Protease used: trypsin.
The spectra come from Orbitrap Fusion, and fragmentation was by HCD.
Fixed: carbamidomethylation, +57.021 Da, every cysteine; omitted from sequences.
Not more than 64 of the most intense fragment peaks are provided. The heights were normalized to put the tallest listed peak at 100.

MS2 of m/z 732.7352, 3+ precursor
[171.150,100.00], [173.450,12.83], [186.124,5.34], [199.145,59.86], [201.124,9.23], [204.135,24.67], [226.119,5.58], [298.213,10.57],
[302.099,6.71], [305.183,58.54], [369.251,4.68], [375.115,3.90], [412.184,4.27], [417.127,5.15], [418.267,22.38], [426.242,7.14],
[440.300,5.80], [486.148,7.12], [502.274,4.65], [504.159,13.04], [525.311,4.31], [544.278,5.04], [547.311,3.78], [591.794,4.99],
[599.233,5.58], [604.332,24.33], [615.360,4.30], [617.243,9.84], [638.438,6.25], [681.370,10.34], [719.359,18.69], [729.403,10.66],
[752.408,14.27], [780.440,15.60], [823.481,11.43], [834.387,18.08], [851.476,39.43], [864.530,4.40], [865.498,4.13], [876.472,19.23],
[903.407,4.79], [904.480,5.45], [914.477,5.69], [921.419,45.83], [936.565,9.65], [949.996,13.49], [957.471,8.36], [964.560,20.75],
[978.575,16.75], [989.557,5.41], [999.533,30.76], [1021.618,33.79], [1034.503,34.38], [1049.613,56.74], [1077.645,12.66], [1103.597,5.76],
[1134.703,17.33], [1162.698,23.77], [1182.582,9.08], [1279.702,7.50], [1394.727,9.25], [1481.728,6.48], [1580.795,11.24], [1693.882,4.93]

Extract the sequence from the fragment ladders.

Precursor: m/z 732.7352; charge: 3+; neutral mass: 2195.184 Da.

The y series goes from the C-terminus, and its starting value is water plus a proton (19.018):
y2 204.135: +185.117 = maybe G + K; order not shown
y3 305.183: +101.048 = T
y4 418.267: +113.084 = L/I
y5 547.311: +129.044 = E
y6 604.332: +57.021 = G
y7 719.359: +115.027 = D
y8 834.387: +115.028 = D
y9 921.419: +87.032 = S
y10 1034.503: +113.084 = L/I
The last y ion falls 1161.69 short of MH+, which corresponds to a gap (residues unknown)

b series read N-terminus first; origin at a proton (1.007):
b2 199.145: +198.138 = a gap consistent with V + V
b3 298.213: +99.068 = V
b4 369.251: +71.038 = A
b6 638.438: +269.187 = maybe L/I + R; order not shown
b8 864.530: +226.092 = maybe E + P; order not shown
b9 978.575: +114.045 = N
b10 1049.613: +71.038 = A
b11 1162.698: +113.085 = L/I

What the steps support is [198.138 Da]VA[269.187 Da][226.092 Da]NALLSDDGELT[185.117 Da]; they leave the rest open. Mass does not tell L from I, so L stands for either.

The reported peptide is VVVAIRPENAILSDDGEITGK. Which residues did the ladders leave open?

VV accounts for the 198.138 gap (calc. 198.137).
IR accounts for the 269.187 gap (calc. 269.185).
PE accounts for the 226.092 gap (calc. 226.095).
GK accounts for the 185.117 gap (calc. 185.116).
Whole peptide: calculated 2195.180 Da, measured 2195.184.

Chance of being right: 99%
Fragment annotation: 204.135: y2, 305.183: y3, 418.267: y4, 547.311: y5, 604.332: y6, 719.359: y7, 834.387: y8, 921.419: y9, 1034.503: y10, 914.477: y17^2, 949.996: y18^2, 999.533: y19^2, 199.145: b2, 298.213: b3, 369.251: b4, 638.438: b6, 864.530: b8, 978.575: b9, 1049.613: b10, 525.311: b10^2, 1162.698: b11, 186.124: y2-H2O, 201.124: y4-NH3^2, 903.407: y9-H2O, 171.150: a2, 1021.618: a10, 1134.703: a11, 302.099: internal-DGE, 375.115: internal-SDDG, 412.184: internal-PENA, 417.127: internal-DDGE, 440.300: internal-VAIR
Further peaks fit a co-eluting peptide: YKVEVVEGIPQGEQVSFYK (3+, m/z 733.72): 544.278: y4, 904.480: b8, 957.471: y8, 1182.582: y10, 1481.728: y13, 1580.795: y14